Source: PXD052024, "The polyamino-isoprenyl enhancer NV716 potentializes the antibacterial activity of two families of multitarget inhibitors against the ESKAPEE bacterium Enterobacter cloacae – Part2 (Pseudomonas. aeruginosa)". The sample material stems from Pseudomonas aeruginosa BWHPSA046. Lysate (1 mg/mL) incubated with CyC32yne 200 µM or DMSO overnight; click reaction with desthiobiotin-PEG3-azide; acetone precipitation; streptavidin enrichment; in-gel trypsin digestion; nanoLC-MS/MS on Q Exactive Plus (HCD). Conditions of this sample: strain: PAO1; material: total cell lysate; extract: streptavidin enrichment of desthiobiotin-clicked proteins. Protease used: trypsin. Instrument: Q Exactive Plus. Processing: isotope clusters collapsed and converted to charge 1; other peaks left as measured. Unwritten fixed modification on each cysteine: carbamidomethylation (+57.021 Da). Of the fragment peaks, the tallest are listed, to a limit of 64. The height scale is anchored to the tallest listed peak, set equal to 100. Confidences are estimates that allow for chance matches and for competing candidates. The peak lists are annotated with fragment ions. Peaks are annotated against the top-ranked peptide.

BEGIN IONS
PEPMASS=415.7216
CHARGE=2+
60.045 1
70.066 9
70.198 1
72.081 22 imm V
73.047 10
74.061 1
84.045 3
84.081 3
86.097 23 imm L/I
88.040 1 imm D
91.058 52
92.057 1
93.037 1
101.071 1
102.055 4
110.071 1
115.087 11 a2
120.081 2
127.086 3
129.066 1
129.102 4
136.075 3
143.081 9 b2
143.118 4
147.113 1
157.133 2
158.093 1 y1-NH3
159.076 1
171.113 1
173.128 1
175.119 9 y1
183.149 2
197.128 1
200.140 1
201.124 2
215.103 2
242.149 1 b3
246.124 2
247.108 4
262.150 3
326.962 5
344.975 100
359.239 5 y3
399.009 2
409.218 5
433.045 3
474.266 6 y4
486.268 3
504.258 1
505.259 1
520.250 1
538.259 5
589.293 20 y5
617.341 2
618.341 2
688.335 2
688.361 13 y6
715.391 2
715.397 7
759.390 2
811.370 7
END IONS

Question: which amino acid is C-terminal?
That is arginine (R).

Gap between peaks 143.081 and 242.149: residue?
The spacing comes out at 99.068. That corresponds to valine (V), residue mass 99.068.

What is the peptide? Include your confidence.
AAVDDLAR (prob. 99%)

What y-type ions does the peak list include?
y1, y3, y4, y5 and y6.

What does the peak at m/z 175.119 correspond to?
Ion y1 is the peak at m/z 175.119: the last residue (R), charge 1+.

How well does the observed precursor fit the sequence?
With a calculated m/z of 415.7220, the error comes to -0.9 ppm.

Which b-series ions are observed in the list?
b2 and b3.